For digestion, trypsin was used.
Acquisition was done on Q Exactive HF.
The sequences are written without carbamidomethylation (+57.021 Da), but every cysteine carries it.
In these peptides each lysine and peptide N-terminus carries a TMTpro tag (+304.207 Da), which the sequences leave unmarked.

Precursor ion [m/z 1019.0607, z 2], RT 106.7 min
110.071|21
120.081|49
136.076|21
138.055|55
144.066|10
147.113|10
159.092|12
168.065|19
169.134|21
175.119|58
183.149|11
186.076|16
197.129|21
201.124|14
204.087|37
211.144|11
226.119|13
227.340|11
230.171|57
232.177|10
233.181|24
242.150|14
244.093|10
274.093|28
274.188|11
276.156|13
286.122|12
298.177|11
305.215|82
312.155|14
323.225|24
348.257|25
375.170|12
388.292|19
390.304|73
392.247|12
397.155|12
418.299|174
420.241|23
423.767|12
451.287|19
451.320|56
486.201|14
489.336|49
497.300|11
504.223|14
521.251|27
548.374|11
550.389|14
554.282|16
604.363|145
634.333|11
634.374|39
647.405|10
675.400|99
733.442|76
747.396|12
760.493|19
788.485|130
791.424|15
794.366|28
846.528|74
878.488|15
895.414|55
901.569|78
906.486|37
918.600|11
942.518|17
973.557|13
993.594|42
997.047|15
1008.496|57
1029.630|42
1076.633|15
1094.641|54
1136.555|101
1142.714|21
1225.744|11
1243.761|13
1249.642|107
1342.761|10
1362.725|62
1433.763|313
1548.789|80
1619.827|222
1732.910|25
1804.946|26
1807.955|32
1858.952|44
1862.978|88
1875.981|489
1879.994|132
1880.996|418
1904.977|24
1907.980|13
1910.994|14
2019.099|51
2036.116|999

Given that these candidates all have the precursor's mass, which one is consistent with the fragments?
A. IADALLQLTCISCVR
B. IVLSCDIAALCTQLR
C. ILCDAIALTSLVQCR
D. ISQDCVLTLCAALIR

Option A: IADALLQLTCISCVR. Matching the b and y ions to the spectrum gives 22 for A, 4 for B, 4 for C and 4 for D.

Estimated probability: 99%
Annotated peaks:
175.119: y1
274.188: y2
305.215: whole tag
375.170: LTC internal
390.304: a1
418.299: b1
489.336: b2
504.223: y4-NH3
521.251: y4
604.363: b3
634.333: y5
647.405: a4
675.400: b4
760.493: a5
788.485: b5
794.366: y6
895.414: y7
901.569: b6
1008.496: y8
1029.630: b7
1136.555: y9
1142.714: b8
1225.744: b9-H2O
1243.761: b9
1249.642: y10
1362.725: y11
1433.763: y12
1548.789: y13
1619.827: y14